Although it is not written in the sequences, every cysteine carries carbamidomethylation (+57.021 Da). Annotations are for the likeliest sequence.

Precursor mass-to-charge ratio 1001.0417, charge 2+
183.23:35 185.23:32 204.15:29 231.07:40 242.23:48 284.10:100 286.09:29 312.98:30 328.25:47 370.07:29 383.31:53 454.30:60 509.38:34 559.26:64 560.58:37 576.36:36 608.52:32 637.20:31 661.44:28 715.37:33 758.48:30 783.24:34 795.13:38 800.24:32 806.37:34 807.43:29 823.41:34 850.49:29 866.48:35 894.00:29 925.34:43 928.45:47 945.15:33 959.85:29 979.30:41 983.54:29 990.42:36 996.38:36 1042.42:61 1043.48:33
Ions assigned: 559.26 y5, 715.37 y7, 284.10 b3, 383.31 b4, 454.30 b5, 1042.42 b10, 850.49 y16-18^2, 1043.48 b10+i
Peptide candidates:
1. [+42.0106]-AAVVAMDTQLMLGVGLIEK, probability 0.90
Modifications: acetylation on the N-terminus; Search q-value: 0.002; Observed mass: 2000.069 Da; Residues whose order the peaks leave open: A1-V3, M6-L10, M11-L12, G13-V14, G15-K19

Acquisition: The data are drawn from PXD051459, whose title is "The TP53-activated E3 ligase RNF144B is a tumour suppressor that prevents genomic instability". The sample analysed here came from Mus musculus. Conditions of this sample: material: oncogene-expressing (E1A, HRas G12V) mouse embryonic fibroblasts; genotype: control shRNA (Renilla); medium: DMEM with 10% FBS. Proteolysis was carried out with trypsin. Instrument: Orbitrap Eclipse (fragmentation by HCD). Fragment masses are of low resolution, good to about 0.5 m/z.